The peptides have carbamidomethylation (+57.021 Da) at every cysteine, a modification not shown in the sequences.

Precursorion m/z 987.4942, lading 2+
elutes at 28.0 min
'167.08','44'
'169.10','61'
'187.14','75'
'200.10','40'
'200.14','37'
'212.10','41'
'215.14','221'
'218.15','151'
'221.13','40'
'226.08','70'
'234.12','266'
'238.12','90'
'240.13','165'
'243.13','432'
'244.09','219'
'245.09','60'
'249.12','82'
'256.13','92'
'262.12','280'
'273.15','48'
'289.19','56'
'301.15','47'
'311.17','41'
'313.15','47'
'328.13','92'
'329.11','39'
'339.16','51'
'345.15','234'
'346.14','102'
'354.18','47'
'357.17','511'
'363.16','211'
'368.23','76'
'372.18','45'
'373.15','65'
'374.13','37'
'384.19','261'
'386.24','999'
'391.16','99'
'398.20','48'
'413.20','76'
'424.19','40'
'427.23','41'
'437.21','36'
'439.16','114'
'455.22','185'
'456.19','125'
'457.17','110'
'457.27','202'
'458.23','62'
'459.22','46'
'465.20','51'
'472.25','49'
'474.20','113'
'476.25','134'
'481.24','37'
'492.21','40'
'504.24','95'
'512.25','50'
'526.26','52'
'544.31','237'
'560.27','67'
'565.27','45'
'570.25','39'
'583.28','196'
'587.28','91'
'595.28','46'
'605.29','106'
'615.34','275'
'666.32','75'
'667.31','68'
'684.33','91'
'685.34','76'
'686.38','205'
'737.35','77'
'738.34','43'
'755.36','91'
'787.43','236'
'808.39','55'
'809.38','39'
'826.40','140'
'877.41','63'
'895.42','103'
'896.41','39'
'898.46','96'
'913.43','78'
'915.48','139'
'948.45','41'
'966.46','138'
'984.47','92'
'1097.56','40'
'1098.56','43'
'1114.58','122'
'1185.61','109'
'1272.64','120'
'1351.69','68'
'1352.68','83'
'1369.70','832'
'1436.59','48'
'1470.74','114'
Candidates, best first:
* IENFTPSAQAQTAASAPAAK (very strong, 99%)
Formula: C85H136N24O30
Theoretical neutral mass: 1972.9854 Da
Mass error: -5.9 ppm
Matched intensity: 74%
Backbone bonds with an ion: 16 of 19
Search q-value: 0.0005
Source protein: Dihydrolipoamide acetyltransferase component of pyruvate dehydrogenase complex (Fjoh_1552, A5FJN7)
Protein positions: 283-302
Organism: Flavobacterium johnsoniae
Measured neutral mass: 1972.974 Da
Cleavage: one end was not made by the enzyme
Fragment annotation: 169.10: int AP | 200.10: int AQ | 200.14: y2-H2O | 215.14: a2 | 218.15: y2 | 221.13: int FT-CO | 226.08: int EN-H2O | 234.12: int NF-CO | 238.12: int PSA-H2O | 240.13: int APA | 243.13: b2 | 244.09: int EN | 249.12: int FT | 256.13: int PSA | 262.12: int NF | 289.19: y3 | 301.15: int AQT | 311.17: int APAA | 339.16: b3-H2O | 345.15: int NFT-H2O | 357.17: b3 | 363.16: int NFT | 368.23: y4-H2O | 372.18: int AQTA | 373.15: int ENF-H2O | 384.19: int PSAQ | 386.24: y4 | 391.16: int ENF | 455.22: int PSAQA | 457.27: y5 | 476.25: a4 | 492.21: int ENFT | 504.24: b4 | 544.31: y6 | 583.28: int PSAQAQ | 587.28: b5-H2O | 605.29: b5 | 615.34: y7 | 684.33: b6-H2O | 686.38: y8 | 787.43: y9 | 898.46: y10-NH3 | 915.48: y10 | 1097.56: y12-NH3 | 1098.56: y12-NH3 M+1 | 1114.58: y12 | 1185.61: y13 | 1272.64: y14 | 1351.69: y15-H2O | 1352.68: y15-NH3 | 1369.70: y15 | 1470.74: y16

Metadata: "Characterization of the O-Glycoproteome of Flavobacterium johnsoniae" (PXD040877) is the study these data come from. Sample from Flavobacterium johnsoniae UW101. Proteins were digested with trypsin. Note that the instrument was Orbitrap Fusion Lumos.